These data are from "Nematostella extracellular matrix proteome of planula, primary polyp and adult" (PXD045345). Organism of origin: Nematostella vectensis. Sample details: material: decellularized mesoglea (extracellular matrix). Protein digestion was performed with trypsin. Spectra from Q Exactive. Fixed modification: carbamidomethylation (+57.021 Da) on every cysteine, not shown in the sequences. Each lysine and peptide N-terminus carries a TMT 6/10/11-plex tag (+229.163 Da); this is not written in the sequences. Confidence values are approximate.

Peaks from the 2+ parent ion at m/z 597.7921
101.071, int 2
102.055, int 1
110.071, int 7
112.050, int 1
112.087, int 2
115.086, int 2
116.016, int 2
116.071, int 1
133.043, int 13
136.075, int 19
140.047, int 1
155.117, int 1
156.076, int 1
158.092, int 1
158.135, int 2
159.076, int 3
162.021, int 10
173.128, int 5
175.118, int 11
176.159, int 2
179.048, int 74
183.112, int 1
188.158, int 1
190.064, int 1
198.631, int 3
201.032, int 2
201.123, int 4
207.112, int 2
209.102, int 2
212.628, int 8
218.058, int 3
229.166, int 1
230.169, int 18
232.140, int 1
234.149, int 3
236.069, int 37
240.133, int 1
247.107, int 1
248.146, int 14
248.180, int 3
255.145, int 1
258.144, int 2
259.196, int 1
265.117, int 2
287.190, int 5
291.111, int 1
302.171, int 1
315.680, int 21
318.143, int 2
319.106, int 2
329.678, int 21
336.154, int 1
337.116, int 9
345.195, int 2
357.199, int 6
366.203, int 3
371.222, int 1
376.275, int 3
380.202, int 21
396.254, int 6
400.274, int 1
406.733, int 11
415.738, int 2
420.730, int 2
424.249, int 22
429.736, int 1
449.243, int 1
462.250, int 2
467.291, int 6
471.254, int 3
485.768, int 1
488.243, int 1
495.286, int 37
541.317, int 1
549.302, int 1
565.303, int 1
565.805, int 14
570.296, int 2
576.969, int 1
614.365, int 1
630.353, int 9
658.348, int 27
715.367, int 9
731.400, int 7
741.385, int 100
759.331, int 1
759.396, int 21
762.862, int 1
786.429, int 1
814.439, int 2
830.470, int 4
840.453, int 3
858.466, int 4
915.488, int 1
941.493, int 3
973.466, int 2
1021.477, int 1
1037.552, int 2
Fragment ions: y1 +C (179.048) | y2 +G (236.069) | y3 +T (337.116) | b1 +G (287.190) | b2 +H (424.249) | b3 +A (495.286) | b4 +Y (658.348) | b4^2 (329.678) | b5 +T (759.396) | b5^2 (380.202) | b6 +V (858.466) | b6^2 (429.736) | y2-18 (218.058) | y3-18 (319.106) | b5-18 (741.385) | b6-18 (840.453) | b6-18^2 (420.730) | b7-18 (941.493) | b7-18^2 (471.254) | a1 (259.196) | a2 (396.254) | a3 (467.291) | a4 (630.353) | a5 (731.400) | a6 (830.470) | int. TG (159.076) | int. TV-28 (173.128) | int. TV-18 (183.112) | int. TV (201.123) | int. HA (209.102) | int. VTG-18 (240.133) | int. YT-18 (247.107) | int. VTG (258.144) | int. YT (265.117) | int. TVT (302.171) | int. AYT-18 (318.143) | int. AYT (336.154) | immonium H (110.071) | immonium C(cam) (133.043) | immonium Y (136.075) | cleaved tag (230.169)
Putative IDs:
1. GHAYTVTGC	confident, 99%
Chemical formula: C48[13C]4H80N13[15N]O16S | Calculated mass: 1193.5702 Da | Bonds covered: 8 of 8 | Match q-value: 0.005 | Neutral mass: 1193.570 Da